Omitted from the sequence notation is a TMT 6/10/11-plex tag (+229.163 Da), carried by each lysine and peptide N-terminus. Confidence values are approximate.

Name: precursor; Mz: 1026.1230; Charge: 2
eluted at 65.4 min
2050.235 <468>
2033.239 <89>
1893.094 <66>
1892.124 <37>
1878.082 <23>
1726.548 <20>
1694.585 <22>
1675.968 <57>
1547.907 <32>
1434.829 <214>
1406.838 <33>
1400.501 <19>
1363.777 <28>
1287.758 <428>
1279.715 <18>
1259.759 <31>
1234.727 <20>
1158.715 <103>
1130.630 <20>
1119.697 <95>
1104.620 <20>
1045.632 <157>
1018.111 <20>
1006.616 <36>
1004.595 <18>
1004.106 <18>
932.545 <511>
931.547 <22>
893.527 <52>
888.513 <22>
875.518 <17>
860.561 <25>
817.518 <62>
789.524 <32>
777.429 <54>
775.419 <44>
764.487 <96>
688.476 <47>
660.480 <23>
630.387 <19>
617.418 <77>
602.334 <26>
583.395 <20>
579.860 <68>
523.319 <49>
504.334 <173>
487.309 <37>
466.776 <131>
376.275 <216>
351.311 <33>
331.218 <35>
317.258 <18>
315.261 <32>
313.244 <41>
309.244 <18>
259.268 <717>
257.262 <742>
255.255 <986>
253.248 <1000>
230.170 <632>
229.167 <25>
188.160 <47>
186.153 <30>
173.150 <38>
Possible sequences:
- TKEDIIEFIQK 0.99
Modified residues: only the fixed ones | Calculated mass: 2050.2283 Da | Error: +1.5 ppm | Backbone bonds with an ion: 10 of 10 | Order taken from the database: none
Fragment ions: 230.170 [tag ion] | 932.545 [b4] | 1287.758 [b7] | 376.275 [y1] | 1434.829 [b8] | 504.334 [y2] | 1045.632 [b5] | 1158.715 [b6] | 764.487 [y4] | 1119.697 [y7] | 617.418 [y3] | 579.860 [b6++] | 817.518 [b3] | 1675.968 [b10] | 893.527 [y5] | 523.319 [b5++] | 688.476 [b2] | 487.309 [y2-NH3] | 1006.616 [y6] | 331.218 [b1] | 1406.838 [a8] | 789.524 [a3] | 1547.907 [b9] | 1259.759 [a7] | 1363.777 [y9] | 602.334 [internal-KED] | 660.480 [a2] | 1234.727 [y8] | 875.518 [y5-H2O]

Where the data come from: The sample was taken from Lathyrus oleraceus subsp. oleraceus. Recorded for this sample: material: seed protein isolate. Proteolysis was carried out with trypsin. Spectra were acquired on Q Exactive.